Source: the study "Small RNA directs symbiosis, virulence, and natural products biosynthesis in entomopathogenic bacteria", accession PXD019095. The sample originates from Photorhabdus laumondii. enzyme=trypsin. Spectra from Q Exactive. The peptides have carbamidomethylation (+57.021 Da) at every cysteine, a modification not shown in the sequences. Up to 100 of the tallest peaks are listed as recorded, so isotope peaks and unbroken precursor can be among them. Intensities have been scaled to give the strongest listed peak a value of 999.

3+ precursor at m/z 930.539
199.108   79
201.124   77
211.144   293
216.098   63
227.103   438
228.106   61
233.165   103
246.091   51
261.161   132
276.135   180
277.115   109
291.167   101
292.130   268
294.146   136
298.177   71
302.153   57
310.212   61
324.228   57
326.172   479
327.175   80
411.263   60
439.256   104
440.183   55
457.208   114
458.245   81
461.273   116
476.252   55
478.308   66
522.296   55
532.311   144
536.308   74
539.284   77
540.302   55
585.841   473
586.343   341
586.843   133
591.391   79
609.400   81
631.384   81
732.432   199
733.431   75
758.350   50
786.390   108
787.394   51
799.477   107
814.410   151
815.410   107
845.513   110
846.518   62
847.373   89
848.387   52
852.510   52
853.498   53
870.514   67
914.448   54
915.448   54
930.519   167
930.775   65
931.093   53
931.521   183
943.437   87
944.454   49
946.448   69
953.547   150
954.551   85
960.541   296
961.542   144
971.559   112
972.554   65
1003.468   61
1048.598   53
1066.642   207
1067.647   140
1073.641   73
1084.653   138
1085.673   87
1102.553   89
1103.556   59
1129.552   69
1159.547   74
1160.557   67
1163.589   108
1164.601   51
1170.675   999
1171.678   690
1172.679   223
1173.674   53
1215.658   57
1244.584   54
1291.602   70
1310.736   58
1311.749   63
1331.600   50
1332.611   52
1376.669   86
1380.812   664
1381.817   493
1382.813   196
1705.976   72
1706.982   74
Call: LFSQPLLATLPEVPIPLDITVAGISGK - 99%
Modified residues: none | Matched intensity: 71% | Bonds covered: 16 of 26 | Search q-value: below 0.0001 | From protein: Translocation and assembly module TamB (GPY51_13510, A0A6L9JPU2) | Neutral mass: 2788.595 Da
Annotation: internal PE-28 = 199.11, internal TV = 201.12, internal PL = 211.14, internal SQ = 216.10, internal PE = 227.10, internal PE 13C = 228.11, a2 = 233.17, b2 = 261.16, y3 = 291.17, internal VPI = 310.21, internal PLL = 324.23, internal PEV = 326.17, internal PEV 13C = 327.18, internal LPEV = 439.26, b4-18 = 458.25, y5 = 461.27, b4 = 476.25, y6 = 532.31, internal PEVPI = 536.31, internal PLDIT = 540.30, y12^2 = 585.84, y12^2 13C = 586.34, y12^2 13C2 = 586.84, internal PLLATL = 609.40, y7 = 631.38, y8 = 732.43, y8 13C = 733.43, b7 = 799.48, y9 = 845.51, y9 13C = 846.52, b8-18 = 852.51, y17^2 = 853.50, b8 = 870.51, b9-18 = 953.55, b9-18 13C = 954.55, y10 = 960.54, y10 13C = 961.54, b9 = 971.56, b9 13C = 972.55, b10-18 = 1066.64, b10-18 13C = 1067.65, b10 = 1084.65, b10 13C = 1085.67, y12 = 1170.68, y12 13C = 1171.68, y12 13C2 = 1172.68, y12 13C3 = 1173.67, b12 = 1310.74, b12 13C = 1311.75, y14 = 1380.81, y14 13C = 1381.82, y14 13C2 = 1382.81, y17 = 1705.98, y17 13C = 1706.98